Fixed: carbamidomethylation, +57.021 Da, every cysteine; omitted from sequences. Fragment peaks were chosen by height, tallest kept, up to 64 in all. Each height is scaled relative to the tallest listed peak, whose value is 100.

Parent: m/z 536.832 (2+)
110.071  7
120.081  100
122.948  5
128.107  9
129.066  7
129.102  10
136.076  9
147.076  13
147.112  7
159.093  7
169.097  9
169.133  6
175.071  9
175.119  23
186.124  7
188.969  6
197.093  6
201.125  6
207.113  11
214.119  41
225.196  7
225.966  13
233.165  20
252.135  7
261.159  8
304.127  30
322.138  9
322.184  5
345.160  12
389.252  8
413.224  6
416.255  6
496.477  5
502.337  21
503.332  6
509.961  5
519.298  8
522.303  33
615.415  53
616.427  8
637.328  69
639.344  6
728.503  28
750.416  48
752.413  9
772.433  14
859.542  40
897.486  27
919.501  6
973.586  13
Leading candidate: VNMLLLLTR
Match confidence: high, 99%
Alternatives: none in contention
PTMs: none; Molecular formula: C48H89N13O12S; Matched intensity: 31%; Cleavages seen: 7 of 8; Order not shown by the fragments: L7-T8
Marked peaks:
mz,ion
175.119,y1
186.124,a2
197.093,b2-NH3
214.119,b2
345.160,b3
389.252,y3
502.337,y4
615.415,y5
728.503,y6
859.542,y7
973.586,y8

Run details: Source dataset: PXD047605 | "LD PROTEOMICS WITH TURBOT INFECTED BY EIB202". organism=Scophthalmus maximus. Sample conditions: material: liver lipid droplets; time: 48 hours post-injection; treatment: PBS injection (control). Digestion of the proteins employed trypsin. These are HCD spectra acquired on Q Exactive HF.